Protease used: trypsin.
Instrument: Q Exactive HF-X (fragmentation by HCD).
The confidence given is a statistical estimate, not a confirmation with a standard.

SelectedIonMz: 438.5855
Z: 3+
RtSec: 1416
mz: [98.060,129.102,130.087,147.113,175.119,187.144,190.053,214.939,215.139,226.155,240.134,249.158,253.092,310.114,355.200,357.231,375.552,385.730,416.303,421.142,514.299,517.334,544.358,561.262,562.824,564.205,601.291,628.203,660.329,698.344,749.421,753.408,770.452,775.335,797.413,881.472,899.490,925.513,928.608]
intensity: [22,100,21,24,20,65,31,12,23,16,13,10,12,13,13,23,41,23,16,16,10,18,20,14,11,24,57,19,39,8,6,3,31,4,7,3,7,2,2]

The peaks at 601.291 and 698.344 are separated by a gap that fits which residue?
The residue mass of proline (P) is 97.053, which matches the gap of 97.053.

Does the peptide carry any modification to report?
The answer is no.

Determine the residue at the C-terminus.
Lysine (K)

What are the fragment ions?
147.113 is y1 +K | 517.334 is y4 +KIE | 357.231 is y6++ +PV | 601.291 is b5 | 698.344 is b6 +P | 797.413 is b7 +V | 925.513 is b8 +K | 129.102 is y1-H2O | 130.087 is y1-NH3

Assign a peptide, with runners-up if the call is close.
VERTDPVKIEK (confidence 99%)

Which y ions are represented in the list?
y1, y4 and y6.

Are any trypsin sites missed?
Yes, 2: after R3 and K8.

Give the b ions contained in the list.
b5, b6, b7 and b8.

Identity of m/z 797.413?
m/z 797.413 is due to b7, that is, the first 7 residues (VERTDPV), charge 1+.